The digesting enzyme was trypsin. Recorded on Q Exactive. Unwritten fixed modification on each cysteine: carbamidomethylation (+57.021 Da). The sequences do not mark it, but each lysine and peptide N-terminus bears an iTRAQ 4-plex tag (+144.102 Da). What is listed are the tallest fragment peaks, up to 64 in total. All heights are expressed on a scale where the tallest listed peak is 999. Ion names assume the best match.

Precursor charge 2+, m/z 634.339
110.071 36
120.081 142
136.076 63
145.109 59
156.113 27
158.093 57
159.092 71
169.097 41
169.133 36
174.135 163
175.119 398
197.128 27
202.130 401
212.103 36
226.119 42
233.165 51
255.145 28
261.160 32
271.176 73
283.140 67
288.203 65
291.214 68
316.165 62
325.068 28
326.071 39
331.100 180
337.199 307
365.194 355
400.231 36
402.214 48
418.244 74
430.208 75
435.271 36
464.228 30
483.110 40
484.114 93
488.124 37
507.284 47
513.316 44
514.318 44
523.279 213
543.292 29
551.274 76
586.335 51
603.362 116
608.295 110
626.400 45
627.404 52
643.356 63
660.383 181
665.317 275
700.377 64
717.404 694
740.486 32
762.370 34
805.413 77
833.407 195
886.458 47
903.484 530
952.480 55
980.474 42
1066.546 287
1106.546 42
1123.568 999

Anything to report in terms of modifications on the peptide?
No modifications to list.

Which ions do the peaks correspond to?
imm(F) 120.081; imm(Y) 136.076; whole tag 145.109; y1-NH3 158.093; imm(W) 159.092; int(PA) 169.097; a1 174.135; y1 175.119; b1 202.130; int(GGP) 212.103; int(GPA) 226.119; int(FL-CO) 233.165; int(FL) 261.160; y2-NH3 271.176; int(GGPA) 283.140; y2 288.203; int(PAF) 316.165; a2 337.199; b2 365.194; y3-NH3 418.244; y3 435.271; a3 523.279; b3 551.274; y5-NH3 586.335; y5 603.362; b4 608.295; y6-NH3 643.356; y6 660.383; b5 665.317; y7-NH3 700.377; y7 717.404; b6 762.370; a7 805.413; b7 833.407; y8-NH3 886.458; y8 903.484; a8 952.480; b8 980.474; y9 1066.546

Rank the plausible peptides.
GYWGGPAFLR 99%

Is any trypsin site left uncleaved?
No site was missed.

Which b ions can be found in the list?
b1, b2, b3, b4, b5, b6, b7 and b8.

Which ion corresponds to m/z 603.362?
Identity of m/z 603.362: y5 - the last 5 residues (PAFLR), charge 1+.

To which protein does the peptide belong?
Sulfide:quinone oxidoreductase, mitochondrial (Sqor, Q9R112), residues 433 to 442.